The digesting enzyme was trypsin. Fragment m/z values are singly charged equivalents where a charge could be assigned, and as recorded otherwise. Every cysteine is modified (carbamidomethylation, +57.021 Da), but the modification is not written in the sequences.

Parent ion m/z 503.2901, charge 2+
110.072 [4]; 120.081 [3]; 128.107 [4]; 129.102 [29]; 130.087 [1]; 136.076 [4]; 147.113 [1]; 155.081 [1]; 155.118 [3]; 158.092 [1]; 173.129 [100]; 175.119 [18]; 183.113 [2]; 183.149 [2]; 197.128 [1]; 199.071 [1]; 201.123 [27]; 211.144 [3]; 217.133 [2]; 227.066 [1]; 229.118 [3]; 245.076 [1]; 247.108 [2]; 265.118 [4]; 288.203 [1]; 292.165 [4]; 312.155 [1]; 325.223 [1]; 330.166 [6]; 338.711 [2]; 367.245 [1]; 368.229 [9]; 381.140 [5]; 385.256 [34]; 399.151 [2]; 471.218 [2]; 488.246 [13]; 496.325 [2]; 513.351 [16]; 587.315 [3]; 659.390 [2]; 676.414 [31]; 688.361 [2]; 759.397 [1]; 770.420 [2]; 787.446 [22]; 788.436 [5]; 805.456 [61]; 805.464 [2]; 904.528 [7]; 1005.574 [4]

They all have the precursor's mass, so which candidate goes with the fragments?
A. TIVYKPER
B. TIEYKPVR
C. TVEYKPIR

Chosen: C (TVEYKPIR). The b and y ion matches total 2 for A, 2 for B and 10 for C.

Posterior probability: 0.99
Assigned peaks: 136.08 imm Y, 158.09 y1-NH3, 173.13 a2, 175.12 y1, 183.11 b2-H2O, 183.15 int(PI-CO), 201.12 b2, 211.14 int(PI), 229.12 int(VE), 288.20 y2, 292.17 int(YK), 312.16 b3-H2O, 330.17 b3, 338.71 y5^2+, 367.25 y3-H2O, 368.23 y3-NH3, 385.26 y3, 496.33 y4-NH3, 513.35 y4, 659.39 y5-NH3, 676.41 y5, 787.45 y6-H2O, 788.44 y6-NH3, 805.46 y6, 904.53 y7, 1005.57 prec